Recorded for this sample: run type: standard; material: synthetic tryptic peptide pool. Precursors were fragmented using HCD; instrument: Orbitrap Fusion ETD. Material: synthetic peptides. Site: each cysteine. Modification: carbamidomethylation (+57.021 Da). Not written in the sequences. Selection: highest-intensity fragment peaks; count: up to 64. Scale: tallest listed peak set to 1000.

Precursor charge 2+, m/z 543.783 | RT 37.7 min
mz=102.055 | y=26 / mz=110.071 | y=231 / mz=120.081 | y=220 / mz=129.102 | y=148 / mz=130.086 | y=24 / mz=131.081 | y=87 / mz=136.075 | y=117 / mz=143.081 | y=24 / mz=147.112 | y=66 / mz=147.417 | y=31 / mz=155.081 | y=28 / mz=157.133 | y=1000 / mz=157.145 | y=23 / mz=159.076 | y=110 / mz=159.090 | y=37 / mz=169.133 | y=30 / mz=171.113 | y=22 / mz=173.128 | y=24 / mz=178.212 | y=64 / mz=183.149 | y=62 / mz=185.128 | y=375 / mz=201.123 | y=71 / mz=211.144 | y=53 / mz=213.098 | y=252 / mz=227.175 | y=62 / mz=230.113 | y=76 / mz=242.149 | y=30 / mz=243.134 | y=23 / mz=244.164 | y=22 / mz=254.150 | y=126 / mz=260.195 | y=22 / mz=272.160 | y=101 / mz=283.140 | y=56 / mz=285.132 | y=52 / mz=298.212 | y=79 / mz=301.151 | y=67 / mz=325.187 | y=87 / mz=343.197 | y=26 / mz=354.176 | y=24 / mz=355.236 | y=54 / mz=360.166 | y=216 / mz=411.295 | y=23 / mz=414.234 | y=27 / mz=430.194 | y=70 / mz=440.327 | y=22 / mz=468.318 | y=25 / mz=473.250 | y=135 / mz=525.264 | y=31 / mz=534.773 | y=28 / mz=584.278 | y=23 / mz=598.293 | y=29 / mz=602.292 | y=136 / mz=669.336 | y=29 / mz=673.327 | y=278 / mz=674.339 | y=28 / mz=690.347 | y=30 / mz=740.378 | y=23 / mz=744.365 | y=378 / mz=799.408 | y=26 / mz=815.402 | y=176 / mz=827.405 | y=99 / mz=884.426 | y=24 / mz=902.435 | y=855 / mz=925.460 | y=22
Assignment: AISAAAEIFHG
Conf.: confident
Modified residues: none
Elemental formula: C49H75N13O15
Backbone bonds with an ion: 8 of 10
Precursor neutral mass: 1085.551 Da
Cleavage: one end was not made by the enzyme
Peak assignments: 102.055 imm E, 110.071 imm H, 120.081 imm F, 131.081 internal SA-CO, 143.081 internal AA, 157.133 a2, 159.076 internal SA, 173.128 internal IS-CO, 185.128 b2, 201.123 internal IS, 213.098 y2, 230.113 internal SAA, 243.134 internal EI, 244.164 a3, 254.150 b3-H2O, 272.160 b3, 285.132 internal FH, 301.151 internal SAAA, 325.187 b4-H2O, 343.197 b4, 360.166 y3, 414.234 b5, 473.250 y4, 534.773 parent-H2O++, 584.278 y5-H2O, 602.292 y5, 673.327 y6, 674.339 y6 M+1, 744.365 y7, 815.402 y8, 884.426 y9-H2O, 902.435 y9